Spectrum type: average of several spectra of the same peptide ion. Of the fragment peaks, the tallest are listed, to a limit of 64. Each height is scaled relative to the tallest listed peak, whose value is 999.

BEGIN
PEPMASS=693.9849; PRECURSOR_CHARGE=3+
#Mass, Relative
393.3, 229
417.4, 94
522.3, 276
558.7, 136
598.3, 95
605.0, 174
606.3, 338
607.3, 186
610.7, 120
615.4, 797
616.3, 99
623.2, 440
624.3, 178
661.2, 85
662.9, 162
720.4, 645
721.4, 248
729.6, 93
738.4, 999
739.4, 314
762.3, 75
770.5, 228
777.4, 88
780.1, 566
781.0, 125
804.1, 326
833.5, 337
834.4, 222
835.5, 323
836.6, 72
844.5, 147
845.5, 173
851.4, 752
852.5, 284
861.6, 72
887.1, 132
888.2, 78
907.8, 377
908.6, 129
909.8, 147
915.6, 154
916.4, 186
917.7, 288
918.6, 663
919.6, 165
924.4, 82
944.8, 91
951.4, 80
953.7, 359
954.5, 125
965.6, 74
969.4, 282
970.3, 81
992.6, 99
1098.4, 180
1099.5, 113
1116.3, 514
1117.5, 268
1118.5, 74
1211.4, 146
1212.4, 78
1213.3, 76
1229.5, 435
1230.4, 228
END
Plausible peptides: {"M(+15.99)TPFMTEDFLLDTEFAR": "low, 50%", "MTPFM(+15.99)TEDFLLDTEFAR": "low, 45%"}
Positional isomers that this scan does not fully resolve.
Fragment ions (best match): 738.4 -> y6 | 615.4 -> b10^2 | 851.4 -> y7 | 780.1 -> b13^2 | 1116.3 -> b9 | 623.2 -> y5 | 1229.5 -> b10 | 953.7 -> b16^2 | 835.5 -> b14-18^2 | 739.4 -> y6 iso1 | 852.5 -> y7 iso1 | 969.4 -> b8 | 522.3 -> y4 | 1117.5 -> b9 iso1 | 393.3 -> y3 | 1230.4 -> b10 iso1 | 916.4 -> y15^2 | 1098.4 -> b9-18 | 605.0 -> y10-18^2 | 662.9 -> b11-18^2 | 844.5 -> b14^2 | 558.7 -> b9^2 | 1099.5 -> b9-18 iso1 | 729.6 -> b12^2 | 970.3 -> b8 iso1 | 951.4 -> b8-18

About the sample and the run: Species sampled: Escherichia coli. Precursor fragmentation: CID. Fragment masses are of low resolution, good to about 0.5 m/z.